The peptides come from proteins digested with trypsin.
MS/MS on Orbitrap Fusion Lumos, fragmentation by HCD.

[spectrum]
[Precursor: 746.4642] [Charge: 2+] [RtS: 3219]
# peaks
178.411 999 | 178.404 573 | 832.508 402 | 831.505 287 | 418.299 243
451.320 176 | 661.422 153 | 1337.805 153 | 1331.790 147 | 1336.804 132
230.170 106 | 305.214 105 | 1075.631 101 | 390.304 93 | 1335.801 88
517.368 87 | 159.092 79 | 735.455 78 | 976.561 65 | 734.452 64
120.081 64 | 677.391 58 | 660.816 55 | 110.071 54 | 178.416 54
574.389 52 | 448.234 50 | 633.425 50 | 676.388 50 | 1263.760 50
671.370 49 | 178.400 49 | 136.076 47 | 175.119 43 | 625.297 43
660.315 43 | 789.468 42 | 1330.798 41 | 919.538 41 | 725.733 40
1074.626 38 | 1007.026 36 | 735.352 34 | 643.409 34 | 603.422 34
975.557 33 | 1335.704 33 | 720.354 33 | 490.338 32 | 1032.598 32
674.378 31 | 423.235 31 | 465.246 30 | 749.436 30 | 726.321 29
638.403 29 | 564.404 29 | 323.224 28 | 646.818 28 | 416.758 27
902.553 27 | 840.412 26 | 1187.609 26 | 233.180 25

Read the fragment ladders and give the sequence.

The precursor sits at m/z 746.4642 with charge 2+, so the neutral mass is 1490.914 Da.

y series, read from the C-terminus, starting from water plus a proton (19.018):
y1 451.320: +432.302 = K(+304.21)
y3 734.452: +283.132 = a gap consistent with P + W
y4 831.505: +97.053 = P
y6 975.557: +144.052 = a gap consistent with G + S
y7 1074.626: +99.069 = V
The gap from the last y ion to the whole peptide (MH+) is 417.30, which corresponds to L/I with the terminal +304.21

From a start of one proton (1.007), the b ions read from the N-terminal end:
b1 418.299: +417.292 = L/I with the terminal +304.21
b2 517.368: +99.069 = V
b3 574.389: +57.021 = G
b4 661.422: +87.033 = S

These singly charged ions give only part of the sequence: (tmtpro)-LVGSP{283.132}K(tmtpro). Each L may be isoleucine.

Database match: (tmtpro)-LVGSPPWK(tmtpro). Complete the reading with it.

283.132: PW, 283.132 by calculation
The peptide's calculated mass is 1490.911 Da.

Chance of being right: 0.99
What each peak is: {"159.092": "immonium W", "305.214": "cleaved tag", "390.304": "a1", "418.299": "b1", "451.320": "y1", "517.368": "b2", "574.389": "b3", "633.425": "a4", "643.409": "b4-H2O", "661.422": "b4", "734.452": "y3", "831.505": "y4", "975.557": "y6", "1074.626": "y7"}